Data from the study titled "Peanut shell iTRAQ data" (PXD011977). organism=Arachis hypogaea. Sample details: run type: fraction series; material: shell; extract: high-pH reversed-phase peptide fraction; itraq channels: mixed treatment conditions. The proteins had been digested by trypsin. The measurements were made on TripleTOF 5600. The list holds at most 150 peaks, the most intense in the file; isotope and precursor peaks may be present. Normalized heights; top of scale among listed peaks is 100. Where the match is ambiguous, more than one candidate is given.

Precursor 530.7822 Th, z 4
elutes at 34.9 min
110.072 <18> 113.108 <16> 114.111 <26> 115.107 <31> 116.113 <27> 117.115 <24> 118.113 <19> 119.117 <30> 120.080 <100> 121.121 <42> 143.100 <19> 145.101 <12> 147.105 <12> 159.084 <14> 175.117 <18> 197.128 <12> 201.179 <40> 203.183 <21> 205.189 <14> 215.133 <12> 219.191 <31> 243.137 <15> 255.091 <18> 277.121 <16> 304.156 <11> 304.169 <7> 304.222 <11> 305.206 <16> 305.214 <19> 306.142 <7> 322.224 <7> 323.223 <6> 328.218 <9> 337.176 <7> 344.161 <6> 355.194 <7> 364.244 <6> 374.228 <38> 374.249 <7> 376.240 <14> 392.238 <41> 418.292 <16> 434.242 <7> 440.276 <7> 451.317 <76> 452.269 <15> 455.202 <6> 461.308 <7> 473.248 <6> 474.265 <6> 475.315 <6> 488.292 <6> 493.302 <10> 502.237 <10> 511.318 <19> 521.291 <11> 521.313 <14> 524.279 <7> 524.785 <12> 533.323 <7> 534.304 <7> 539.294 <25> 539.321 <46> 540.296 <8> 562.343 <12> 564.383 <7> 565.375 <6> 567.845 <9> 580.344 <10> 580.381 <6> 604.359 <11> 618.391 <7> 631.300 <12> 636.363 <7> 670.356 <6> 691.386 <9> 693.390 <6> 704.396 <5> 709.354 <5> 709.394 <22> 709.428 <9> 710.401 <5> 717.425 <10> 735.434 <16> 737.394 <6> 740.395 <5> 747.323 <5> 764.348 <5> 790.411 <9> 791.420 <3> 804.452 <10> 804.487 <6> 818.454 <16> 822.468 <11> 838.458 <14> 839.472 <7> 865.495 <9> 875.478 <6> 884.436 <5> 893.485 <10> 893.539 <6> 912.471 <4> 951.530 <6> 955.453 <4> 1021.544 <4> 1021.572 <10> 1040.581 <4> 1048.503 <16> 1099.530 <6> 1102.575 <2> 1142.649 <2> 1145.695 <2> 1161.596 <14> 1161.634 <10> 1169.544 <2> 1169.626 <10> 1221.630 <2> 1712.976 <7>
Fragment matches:
- y1 +K(itraq8), 451.32
- y2 +E, 580.34
- y3 +E, 709.39
- y3²⁺, 355.19
- y4 +E, 838.46
- y5 +I, 951.53
- b1 +(itraq8)-S, 392.24
- b2 +F, 539.32
- b3 +P, 636.36
- b4 +V, 735.43
- b5 +S, 822.47
- b6 +A, 893.49
- b7 +F, 1040.58
- b8 +E, 1169.63
- y2-H2O, 562.34
- y3-H2O, 691.39
- b2-H2O, 521.31
- b4-H2O, 717.43
- b5-H2O, 804.45
- b6-H2O, 875.48
- a1, 364.24
- a2, 511.32
- a6, 865.50
- int SAF, 306.14
- int PVSAFE, 631.30
- whole tag, 305.21
- reporter ion, 113.11
- reporter ion, 114.11
- reporter ion, 115.11
- reporter ion, 116.11
- reporter ion, 117.12
- reporter ion, 118.11
- reporter ion, 119.12
- reporter ion, 121.12
- y3 M+1, 710.40
- y4 M+1, 839.47
Ranking: {"(itraq8)-SFPVSAFEIEEEK(itraq8)": "50%", "(itraq8)-SFPVSAFELEEEK(itraq8)": "50%"}
These differ only by I and L, which have the same mass.
Observed mass: 2119.100 Da